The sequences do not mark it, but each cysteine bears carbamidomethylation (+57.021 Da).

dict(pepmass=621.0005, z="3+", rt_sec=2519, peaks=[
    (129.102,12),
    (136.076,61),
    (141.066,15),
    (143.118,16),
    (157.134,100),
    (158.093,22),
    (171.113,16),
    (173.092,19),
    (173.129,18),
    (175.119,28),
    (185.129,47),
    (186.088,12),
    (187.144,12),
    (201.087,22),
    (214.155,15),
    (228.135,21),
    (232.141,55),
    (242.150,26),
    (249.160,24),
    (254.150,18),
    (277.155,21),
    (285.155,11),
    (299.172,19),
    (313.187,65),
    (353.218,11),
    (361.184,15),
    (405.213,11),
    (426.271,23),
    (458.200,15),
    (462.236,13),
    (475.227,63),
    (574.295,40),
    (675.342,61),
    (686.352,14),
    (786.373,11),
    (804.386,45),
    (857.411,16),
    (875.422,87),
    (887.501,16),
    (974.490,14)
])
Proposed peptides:
- AIQLYLNAVAETVNEGR [confident, 99%]
PTMs: none | Molecular formula: C81H133N23O27 | Monoisotopic mass: 1859.9741 Da | Bonds covered: 12 of 16 | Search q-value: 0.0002 | Taxon: Vibrio anguillarum | Observed mass: 1859.980 Da | Stretches of unproven order: A1-I2, Y5-A8
Marked peaks: 136.076 immonium Y, 143.118 int. AV-CO, 157.134 a2, 158.093 y1-NH3, 171.113 int. AV, 173.092 int. AE-CO, 175.119 y1, 185.129 b2, 186.088 int. NA, 201.087 int. AE, 214.155 int. IQ-CO, 228.135 int. LN, 232.141 y2, 242.150 int. IQ, 249.160 int. LY-CO, 277.155 int. LY, 285.155 int. NAV, 299.172 int. LNA, 313.187 b3, 361.184 y3, 405.213 int. QLY, 426.271 b4, 458.200 y4-NH3, 462.236 int. YLNA, 475.227 y4, 574.295 y5, 675.342 y6, 786.373 y7-H2O, 804.386 y7, 857.411 y8-H2O, 875.422 y8, 887.501 b8, 974.490 y9

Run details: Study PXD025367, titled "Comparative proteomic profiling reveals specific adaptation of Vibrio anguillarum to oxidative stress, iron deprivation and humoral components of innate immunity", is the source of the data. Material from Vibrio anguillarum was analysed. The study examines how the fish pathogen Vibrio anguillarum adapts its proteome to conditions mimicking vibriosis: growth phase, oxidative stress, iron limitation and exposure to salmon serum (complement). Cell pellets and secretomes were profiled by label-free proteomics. Protein digestion was performed with trypsin. Instrument and fragmentation method: Q Exactive, HCD.